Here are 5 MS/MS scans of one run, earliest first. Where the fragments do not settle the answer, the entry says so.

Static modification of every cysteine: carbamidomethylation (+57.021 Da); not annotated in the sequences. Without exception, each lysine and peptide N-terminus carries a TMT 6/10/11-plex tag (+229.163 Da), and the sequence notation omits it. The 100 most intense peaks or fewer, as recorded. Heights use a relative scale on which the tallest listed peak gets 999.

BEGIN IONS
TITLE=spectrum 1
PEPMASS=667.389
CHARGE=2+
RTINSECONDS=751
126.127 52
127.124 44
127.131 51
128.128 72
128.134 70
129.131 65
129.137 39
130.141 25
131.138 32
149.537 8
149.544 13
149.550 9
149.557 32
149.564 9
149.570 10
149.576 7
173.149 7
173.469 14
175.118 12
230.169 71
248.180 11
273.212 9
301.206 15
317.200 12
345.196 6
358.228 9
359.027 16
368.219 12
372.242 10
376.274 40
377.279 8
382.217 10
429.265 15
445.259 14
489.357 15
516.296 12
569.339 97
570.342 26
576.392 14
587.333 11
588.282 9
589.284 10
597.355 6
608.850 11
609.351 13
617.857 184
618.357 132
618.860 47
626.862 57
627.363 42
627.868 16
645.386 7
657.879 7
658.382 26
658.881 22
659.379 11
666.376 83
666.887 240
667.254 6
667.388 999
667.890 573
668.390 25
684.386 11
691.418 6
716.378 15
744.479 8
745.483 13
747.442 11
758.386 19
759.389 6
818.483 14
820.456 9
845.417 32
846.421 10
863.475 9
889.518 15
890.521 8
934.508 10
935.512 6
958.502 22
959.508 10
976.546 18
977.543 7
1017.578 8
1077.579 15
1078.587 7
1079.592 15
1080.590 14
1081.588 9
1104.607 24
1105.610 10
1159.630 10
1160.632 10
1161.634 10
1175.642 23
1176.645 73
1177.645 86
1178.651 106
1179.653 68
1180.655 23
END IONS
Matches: {"SQAAEEIK": "85%"}
Backbone bonds with an ion: 7 of 7; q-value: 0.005; Protein match: Putative mitochondrial translation system protein (CTHT_0066440, G0SGI4); Location: 287-294
Peaks accounted for: 376.274 y1+ +K | 489.357 y2+ +I | 747.442 y4+ +EE | 818.483 y5+ +A | 889.518 y6+ +A | 1017.578 y7+ +Q | 317.200 b1+ +S | 445.259 b2+ +Q | 516.296 b3+ +A | 587.333 b4+ +A | 716.378 b5+ +E | 845.417 b6+ +E | 958.502 b7+ +I | 658.382 precursor-H2O++ | 667.388 precursor++ | 230.169 intact tag | 126.127 tag reporter | 127.124 tag reporter | 127.131 tag reporter | 128.128 tag reporter | 128.134 tag reporter | 129.131 tag reporter | 129.137 tag reporter | 130.141 tag reporter | 131.138 tag reporter | 377.279 y1+ M+1 | 658.881 precursor-H2O++ M+1 | 659.379 precursor-H2O++ M+2 | 667.890 precursor++ M+1 | 668.390 precursor++ M+2 | 846.421 b6+ M+1 | 890.521 y6+ M+1 | 959.508 b7+ M+1

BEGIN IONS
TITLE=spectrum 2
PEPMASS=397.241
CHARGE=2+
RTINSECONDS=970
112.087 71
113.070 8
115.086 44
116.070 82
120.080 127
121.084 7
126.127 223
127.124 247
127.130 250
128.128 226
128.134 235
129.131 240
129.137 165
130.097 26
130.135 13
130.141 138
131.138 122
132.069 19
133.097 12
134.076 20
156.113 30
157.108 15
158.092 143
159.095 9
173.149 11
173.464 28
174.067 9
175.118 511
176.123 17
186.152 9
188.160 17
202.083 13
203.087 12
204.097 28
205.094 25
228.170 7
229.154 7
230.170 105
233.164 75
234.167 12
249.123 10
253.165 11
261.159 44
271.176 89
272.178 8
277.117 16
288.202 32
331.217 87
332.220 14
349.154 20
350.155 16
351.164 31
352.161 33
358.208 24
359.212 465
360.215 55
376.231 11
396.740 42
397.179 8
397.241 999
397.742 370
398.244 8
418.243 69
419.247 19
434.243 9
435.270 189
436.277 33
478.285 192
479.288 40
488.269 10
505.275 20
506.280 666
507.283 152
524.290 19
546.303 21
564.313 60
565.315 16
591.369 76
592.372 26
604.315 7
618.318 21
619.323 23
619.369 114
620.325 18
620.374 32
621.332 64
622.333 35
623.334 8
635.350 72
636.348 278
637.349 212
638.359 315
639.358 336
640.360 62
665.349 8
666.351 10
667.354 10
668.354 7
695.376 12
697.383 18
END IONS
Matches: unknown

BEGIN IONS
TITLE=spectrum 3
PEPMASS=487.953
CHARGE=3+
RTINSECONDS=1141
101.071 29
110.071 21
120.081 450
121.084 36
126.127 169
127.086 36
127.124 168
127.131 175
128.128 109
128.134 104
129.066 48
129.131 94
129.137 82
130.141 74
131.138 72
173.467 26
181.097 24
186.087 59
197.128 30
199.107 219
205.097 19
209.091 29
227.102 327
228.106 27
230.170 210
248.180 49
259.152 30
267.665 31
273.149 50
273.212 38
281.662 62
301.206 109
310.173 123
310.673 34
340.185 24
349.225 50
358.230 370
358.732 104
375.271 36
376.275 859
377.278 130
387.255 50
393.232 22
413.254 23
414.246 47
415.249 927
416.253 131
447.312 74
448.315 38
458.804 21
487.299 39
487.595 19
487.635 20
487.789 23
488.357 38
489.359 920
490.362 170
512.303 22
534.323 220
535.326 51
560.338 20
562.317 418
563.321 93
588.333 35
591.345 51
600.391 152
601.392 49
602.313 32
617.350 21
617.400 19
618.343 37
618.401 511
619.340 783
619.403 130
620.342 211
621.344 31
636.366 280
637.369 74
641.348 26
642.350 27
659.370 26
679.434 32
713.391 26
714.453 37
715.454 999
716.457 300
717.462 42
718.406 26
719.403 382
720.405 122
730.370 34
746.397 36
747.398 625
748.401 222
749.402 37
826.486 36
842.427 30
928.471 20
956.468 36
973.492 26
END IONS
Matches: none found

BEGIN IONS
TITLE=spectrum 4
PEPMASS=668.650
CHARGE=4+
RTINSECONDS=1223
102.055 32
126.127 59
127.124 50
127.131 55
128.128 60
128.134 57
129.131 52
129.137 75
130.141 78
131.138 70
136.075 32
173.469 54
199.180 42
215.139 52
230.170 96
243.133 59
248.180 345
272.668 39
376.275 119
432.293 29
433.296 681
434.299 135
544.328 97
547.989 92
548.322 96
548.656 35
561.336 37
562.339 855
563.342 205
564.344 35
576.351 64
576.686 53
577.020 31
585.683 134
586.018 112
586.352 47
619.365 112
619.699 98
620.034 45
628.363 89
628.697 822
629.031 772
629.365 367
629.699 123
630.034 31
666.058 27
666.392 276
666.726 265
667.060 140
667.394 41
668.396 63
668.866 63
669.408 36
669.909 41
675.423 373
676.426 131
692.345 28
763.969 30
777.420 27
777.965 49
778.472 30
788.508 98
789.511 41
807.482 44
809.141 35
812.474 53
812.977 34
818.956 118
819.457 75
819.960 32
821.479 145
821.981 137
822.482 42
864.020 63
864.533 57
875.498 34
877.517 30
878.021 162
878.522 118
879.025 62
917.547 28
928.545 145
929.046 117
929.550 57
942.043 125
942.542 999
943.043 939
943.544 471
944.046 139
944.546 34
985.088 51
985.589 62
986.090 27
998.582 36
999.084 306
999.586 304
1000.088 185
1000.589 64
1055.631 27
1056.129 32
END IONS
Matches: unidentified

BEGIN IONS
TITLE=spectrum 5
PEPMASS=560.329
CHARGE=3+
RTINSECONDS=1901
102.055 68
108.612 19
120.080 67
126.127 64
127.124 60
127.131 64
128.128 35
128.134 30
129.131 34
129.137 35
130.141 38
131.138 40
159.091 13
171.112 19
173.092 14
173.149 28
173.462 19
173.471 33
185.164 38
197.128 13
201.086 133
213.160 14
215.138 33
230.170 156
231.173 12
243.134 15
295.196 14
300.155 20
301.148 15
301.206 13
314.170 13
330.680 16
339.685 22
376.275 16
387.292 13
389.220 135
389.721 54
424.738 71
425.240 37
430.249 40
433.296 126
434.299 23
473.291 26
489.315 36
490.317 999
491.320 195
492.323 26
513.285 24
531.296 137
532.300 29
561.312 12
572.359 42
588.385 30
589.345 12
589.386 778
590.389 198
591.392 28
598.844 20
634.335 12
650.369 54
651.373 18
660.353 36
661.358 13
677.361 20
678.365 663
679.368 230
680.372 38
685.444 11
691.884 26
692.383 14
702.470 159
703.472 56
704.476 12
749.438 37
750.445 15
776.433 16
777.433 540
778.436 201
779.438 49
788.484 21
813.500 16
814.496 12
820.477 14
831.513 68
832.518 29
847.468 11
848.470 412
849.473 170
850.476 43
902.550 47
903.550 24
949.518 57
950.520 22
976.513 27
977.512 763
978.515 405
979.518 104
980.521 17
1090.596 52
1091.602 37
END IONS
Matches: not identified

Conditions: Derived from Thermochaetoides thermophila. Conditions of this sample: strain: CGMCC 3.17990; material: mycelium; medium: CCM medium; time: 3 days growth; temperature: 30, 50 and 55 °C mixed in one TMT set; fraction: 6. The digest was prepared with trypsin. Acquired on Q Exactive Plus with HCD.